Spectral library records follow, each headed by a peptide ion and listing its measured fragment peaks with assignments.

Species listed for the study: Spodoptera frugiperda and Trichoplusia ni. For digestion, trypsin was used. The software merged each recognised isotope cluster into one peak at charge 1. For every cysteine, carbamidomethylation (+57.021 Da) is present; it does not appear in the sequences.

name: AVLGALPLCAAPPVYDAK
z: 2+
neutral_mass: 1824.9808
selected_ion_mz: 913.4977
mz: [171.112,178.235,183.150,197.129,211.145,239.174,242.150,274.189,294.184,299.171,313.187,333.179,341.219,367.234,371.174,384.260,409.282,412.255,426.270,434.481,442.212,480.326,496.242,497.347,513.251,525.342,572.274,643.312,661.326,692.366,771.398,789.416,860.453,1017.239,1084.501,1091.529,1216.440,1301.656,1326.635,1559.583]
RelativeIntensity: [7.2,4.7,3.2,2.3,2.1,2.3,13.5,6.9,2.9,6.6,14.3,3.5,6.8,2.2,2.9,10.9,3.4,22.7,3.2,2.5,2.9,6.5,2.9,2.7,6.6,2.4,7.2,2.3,2.5,3.4,5.4,100.0,9.6,2.3,2.3,13.7,2.2,59.2,3.2,2.3]
assignment: ["b2",null,"int. LP-CO","int. PV","int. LP",null,"int. LGA",null,"int. PPV",null,null,"y3","b4",null,"int. PLC","a5",null,"b5",null,null,"int. PLCA",null,"y4","a6","int. PLCAA","b6","int. PPVYD","int. PPVYDA",null,"y6","y7-H2O","y7","y8",null,null,"y10",null,"y12",null,null]
Estimated confidence: 99%

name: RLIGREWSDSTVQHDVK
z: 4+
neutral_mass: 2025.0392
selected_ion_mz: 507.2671
mz: [129.102,130.086,147.113,147.413,225.098,246.181,253.093,283.051,301.059,303.057,338.186,364.125,381.152,402.985,419.035,420.992,463.196,498.270,582.299,608.317,609.304,626.330,629.331,633.322,725.391,750.909,789.468,998.557,1113.581,1182.604,1200.611,1273.666,1283.658,1301.658,1372.738,1400.727,1528.795,1763.861,1780.873,1990.219]
RelativeIntensity: [14.2,4.2,15.7,7.1,9.4,31.3,15.8,4.4,12.7,4.2,3.4,9.3,2.9,3.2,8.1,3.3,2.9,16.7,2.8,8.2,12.3,20.3,13.9,3.6,6.4,3.8,9.0,5.7,73.4,17.4,38.8,30.5,32.8,69.3,17.6,33.8,59.0,16.6,100.0,8.1]
assignment: ["y1-H2O","y1-NH3","y1",null,"int. HD-CO","y2","int. HD",null,null,null,null,null,"int. QHD",null,null,null,null,"y4",null,"y5-H2O","y5-NH3","y5",null,null,"y6",null,null,"b8","b9","b10-H2O","b10","a11","b11-H2O","b11","a12","b12","b13","b15-NH3","b15",null]
Estimated confidence: 99%